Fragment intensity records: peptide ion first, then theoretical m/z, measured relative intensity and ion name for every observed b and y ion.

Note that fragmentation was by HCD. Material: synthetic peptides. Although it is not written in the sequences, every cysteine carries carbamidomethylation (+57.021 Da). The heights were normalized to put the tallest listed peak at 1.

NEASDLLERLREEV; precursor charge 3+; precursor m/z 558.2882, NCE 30
118.086[0.03] "y1"
244.093[0.16] "b2"
315.130[0.04] "b3"
401.233[0.03] "y6^2+"
465.754[0.04] "y7^2+"
522.296[0.09] "y8^2+"
578.838[0.22] "y9^2+"
636.351[0.14] "y10^2+"
679.867[0.58] "y11^2+"
715.386[1.00] "y12^2+"
779.907[0.13] "y13^2+"

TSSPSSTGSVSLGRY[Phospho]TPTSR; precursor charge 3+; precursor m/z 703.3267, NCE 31
175.119[0.03] "y1"
189.087[0.08] "b2"
262.151[0.02] "y2"
460.251[0.03] "y4"
509.229[0.02] "y8^2+"
565.771[0.01] "y9^2+"
609.287[0.07] "y10^2+"
658.822[0.03] "y11^2+"
702.338[0.09] "y12^2+"
730.848[0.33] "y13^2+"
781.372[0.27] "y14^2+"
824.888[0.52] "y15^2+"
868.404[0.62] "y16^2+"
873.391[0.07] "b17^2+"
916.931[1.00] "y17^2+"
960.430[0.34] "y7"
1003.963[0.05] "y19^2+"
1017.451[0.01] "y8"

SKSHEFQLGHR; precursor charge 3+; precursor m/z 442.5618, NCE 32
156.593[0.05] "y2^2+"
175.119[0.62] "y1"
185.103[0.07] "y3^2+"
216.134[0.12] "b2"
241.645[0.04] "y4^2+"
285.138[0.10] "b5^2+"
312.178[0.14] "y2"
358.672[0.10] "b6^2+"
369.199[1.00] "y3"
379.209[0.04] "y6^2+"
422.701[0.07] "b7^2+"
440.225[0.13] "b4"
482.283[0.82] "y4"
512.260[0.21] "y8^2+"
555.776[0.30] "y9^2+"
569.268[0.15] "b5"
610.342[0.35] "y5"
716.336[0.09] "b6"
757.410[0.32] "y6"
844.395[0.09] "b7"
886.453[0.32] "y7"

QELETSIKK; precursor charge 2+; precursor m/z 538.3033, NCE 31
147.113[0.42] "y1"
258.108[0.29] "b2"
275.208[0.50] "y2"
371.193[0.11] "b3"
388.292[0.10] "y3"
409.753[0.18] "y7^2+"
465.251[0.11] "b8^2+"
475.324[0.30] "y4"
576.372[0.89] "y5"
705.414[0.93] "y6"
818.498[1.00] "y7"
929.494[0.08] "b8"
947.541[0.22] "y8"

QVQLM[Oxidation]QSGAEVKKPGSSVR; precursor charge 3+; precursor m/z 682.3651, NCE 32
175.119[0.07] "y1"
228.134[0.12] "b2"
301.666[0.04] "y6^2+"
356.193[0.08] "b3"
365.714[0.06] "y7^2+"
429.761[0.02] "y8^2+"
479.296[0.05] "y9^2+"
505.273[0.04] "y5"
543.817[0.03] "y10^2+"
579.336[0.04] "y11^2+"
602.326[1.00] "y6"
607.846[0.11] "y12^2+"
651.362[0.25] "y13^2+"
715.392[0.20] "y14^2+"
730.421[0.27] "y7"
788.909[0.31] "y15^2+"
845.451[0.17] "y16^2+"
858.516[0.20] "y8"
909.481[0.14] "y17^2+"
957.584[0.07] "y9"
1086.627[0.05] "y10"
1157.664[0.03] "y11"
1214.685[0.03] "y12"
1301.717[0.05] "y13"

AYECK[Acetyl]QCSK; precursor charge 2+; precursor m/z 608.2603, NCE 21
147.113[0.12] "y1"
234.145[0.17] "y2"
235.108[0.69] "b2"
364.150[0.27] "b3"
394.175[0.33] "y3"
426.689[0.12] "y6^2+"
491.210[0.87] "y7^2+"
522.234[0.31] "y4"
524.181[0.08] "b4"
572.742[0.40] "y8^2+"
692.340[0.29] "y5"
694.286[0.11] "b5"
822.345[0.13] "b6"
852.370[0.75] "y6"
981.413[1.00] "y7"
1069.408[0.09] "b8"

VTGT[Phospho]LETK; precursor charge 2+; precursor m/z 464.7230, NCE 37
147.113[0.46] "y1"
201.123[0.38] "b2"
248.160[1.00] "y2"
377.203[0.42] "y3"
490.287[0.36] "y4"
829.370[0.13] "y7"

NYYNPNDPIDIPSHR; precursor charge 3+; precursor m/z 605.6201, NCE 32
175.119[0.16] "y1"
248.635[0.12] "y4^2+"
278.114[0.38] "b2"
305.177[0.02] "y5^2+"
312.178[0.02] "y2"
399.210[0.07] "y3"
419.233[0.01] "y7^2+"
441.177[0.35] "b3"
467.759[0.18] "y8^2+"
496.263[1.00] "y4"
525.272[0.05] "y9^2+"
555.220[0.08] "b4"
582.294[0.03] "y10^2+"
609.347[0.45] "y5"
630.820[0.42] "y11^2+"
687.842[0.05] "y12^2+"
724.374[0.47] "y6"
769.373[0.03] "y13^2+"
837.458[0.06] "y7"
881.342[0.04] "b7"
934.510[0.53] "y8"
1049.537[0.10] "y9"
1163.580[0.05] "y10"
1260.633[0.07] "y11"

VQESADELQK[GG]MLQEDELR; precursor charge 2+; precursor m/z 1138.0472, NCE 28
175.119[0.20] "y1"
228.134[0.28] "b2"
288.203[0.16] "y2"
357.177[0.14] "b3"
417.246[0.26] "y3"
444.209[0.06] "b4"
515.246[0.10] "b5"
532.273[0.32] "y4"
630.273[0.18] "b6"
661.315[0.48] "y5"
759.316[0.17] "b7"
789.374[0.80] "y6"
823.414[0.10] "y12^2+"
872.400[0.27] "b8"
880.928[0.10] "y13^2+"
902.458[0.83] "y7"
916.446[0.07] "y14^2+"
959.962[0.29] "y15^2+"
1000.458[0.22] "b9"
1024.484[0.50] "y16^2+"
1033.498[1.00] "y8"
1088.513[0.08] "y17^2+"
1242.596[0.28] "b10"
1275.636[0.77] "y9"
1373.637[0.15] "b11"
1403.695[0.65] "y10"
1486.721[0.21] "b12"
1516.779[0.36] "y11"
1614.779[0.12] "b13"
1645.821[0.18] "y12"
1743.822[0.07] "b14"
1760.848[0.18] "y13"
1831.885[0.13] "y14"

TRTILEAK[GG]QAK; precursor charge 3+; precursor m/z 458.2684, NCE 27
147.113[0.13] "y1"
218.150[0.11] "y2"
236.648[0.02] "b4^2+"
258.156[0.02] "b2"
293.190[0.04] "b5^2+"
294.677[0.04] "y4^2+"
330.195[0.14] "y5^2+"
346.208[0.14] "y3"
357.711[0.09] "b6^2+"
359.204[0.10] "b3"
393.229[0.02] "b7^2+"
394.717[0.03] "y6^2+"
451.259[0.05] "y7^2+"
472.288[1.00] "b4"
514.298[0.03] "b8^2+"
578.328[0.01] "b9^2+"
585.372[0.65] "b5"
588.346[0.31] "y4"
613.846[0.02] "b10^2+"
659.383[0.55] "y5"
714.414[0.42] "b6"
785.452[0.11] "b7"
788.426[0.42] "y6"
901.510[0.05] "y7"

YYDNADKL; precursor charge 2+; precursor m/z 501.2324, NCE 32
132.102[0.08] "y1"
260.197[0.43] "y2"
327.134[0.17] "b2"
375.224[0.24] "y3"
419.701[0.02] "y7^2+"
442.161[0.08] "b3"
446.261[0.17] "y4"
556.204[0.01] "b4"
560.304[0.29] "y5"
627.241[0.02] "b5"
675.331[1.00] "y6"
742.268[0.01] "b6"
838.394[0.60] "y7"

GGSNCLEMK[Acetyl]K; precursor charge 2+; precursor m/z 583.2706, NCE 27
115.050[0.06] "b2"
147.113[0.77] "y1"
202.082[0.20] "b3"
316.125[0.19] "b4"
317.218[0.99] "y2"
425.712[0.11] "y6^2+"
448.259[0.71] "y3"
476.156[0.13] "b5"
482.733[0.21] "y7^2+"
526.249[0.18] "y8^2+"
554.760[0.09] "y9^2+"
577.301[1.00] "y4"
589.240[0.05] "b6"
690.385[0.88] "y5"
718.282[0.02] "b7"
850.416[0.68] "y6"
964.459[0.23] "y7"
1051.491[0.07] "y8"